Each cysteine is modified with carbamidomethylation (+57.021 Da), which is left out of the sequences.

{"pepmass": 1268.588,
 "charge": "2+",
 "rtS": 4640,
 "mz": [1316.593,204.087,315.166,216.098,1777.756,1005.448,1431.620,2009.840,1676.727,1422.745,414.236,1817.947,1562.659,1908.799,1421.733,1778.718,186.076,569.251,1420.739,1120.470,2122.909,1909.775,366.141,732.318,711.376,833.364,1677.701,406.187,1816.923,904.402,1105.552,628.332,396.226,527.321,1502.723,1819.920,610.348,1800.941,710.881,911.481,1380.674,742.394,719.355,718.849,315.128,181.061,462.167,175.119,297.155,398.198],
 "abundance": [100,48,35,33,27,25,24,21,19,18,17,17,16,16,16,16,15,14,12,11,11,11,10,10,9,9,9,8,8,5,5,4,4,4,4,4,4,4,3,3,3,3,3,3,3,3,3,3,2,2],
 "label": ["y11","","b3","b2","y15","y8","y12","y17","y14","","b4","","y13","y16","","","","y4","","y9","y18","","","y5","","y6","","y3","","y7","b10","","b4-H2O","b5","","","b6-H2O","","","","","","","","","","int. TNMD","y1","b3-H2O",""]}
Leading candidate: SQVVLTMTNMDPVDTATYYCAR
Match confidence: probable, 90%
PTMs: only the fixed ones | Calculated monoisotopic mass: 2535.1444 Da | Cleavages seen: 18 of 21 | From protein: Immunoglobulin heavy variable 2-26 (IGHV2-26, A0A0B4J1V2) | Residues: 97-118 | Neutral mass: 2535.161 Da | Residues the ladder does not order: S1-Q2, P12-V13, C20-A21

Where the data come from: Organism of origin: Homo sapiens. Proteolysis: trypsin. The measurements used Q Exactive HF as the mass spectrometer and HCD for fragmentation.